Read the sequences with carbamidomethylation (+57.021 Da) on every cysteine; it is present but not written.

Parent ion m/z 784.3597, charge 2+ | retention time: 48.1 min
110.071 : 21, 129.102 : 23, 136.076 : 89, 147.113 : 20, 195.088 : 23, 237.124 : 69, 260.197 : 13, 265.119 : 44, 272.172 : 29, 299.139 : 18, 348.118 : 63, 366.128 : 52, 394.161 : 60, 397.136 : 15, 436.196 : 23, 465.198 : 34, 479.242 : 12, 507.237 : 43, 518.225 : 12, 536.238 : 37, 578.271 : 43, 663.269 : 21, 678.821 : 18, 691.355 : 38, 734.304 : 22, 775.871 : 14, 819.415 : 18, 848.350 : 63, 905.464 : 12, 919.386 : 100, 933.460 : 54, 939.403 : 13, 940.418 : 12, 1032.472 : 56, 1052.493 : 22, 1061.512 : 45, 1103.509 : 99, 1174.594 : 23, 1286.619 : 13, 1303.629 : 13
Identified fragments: 919.386 y8; 1103.509 y10; 136.076 Imm-Y; 348.118 b3-H2O; 848.350 y7; 1032.472 y9; 366.128 b3; 536.238 b5; 465.198 b4; 272.172 y2; 734.304 y6; 663.269 y5; 518.225 b5-H2O
Top hit: DSYVAIANACCAPR
Confidence: 0.99
PTMs: only the fixed ones
Explained intensity: 48%
Bonds covered: 8 of 13
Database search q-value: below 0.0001
Neutral mass: 1566.705 Da
Stretches of unproven order: D1-Y3, C10-A12, P13-R14
Likely co-fragmented peptide: TYELQNQLAACTR [z=2] - 265.119 b2; 394.161 b3; 436.196 y3; 507.237 y4; 578.271 y5; 691.355 y6; 819.415 y7; 933.460 y8; 1061.512 y9; 1174.594 y10

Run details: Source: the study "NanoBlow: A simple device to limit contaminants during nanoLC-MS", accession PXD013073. Material from Mus musculus was analysed. The proteins underwent trypsin digestion. Fragmentation was carried out by HCD, with Q Exactive as the instrument.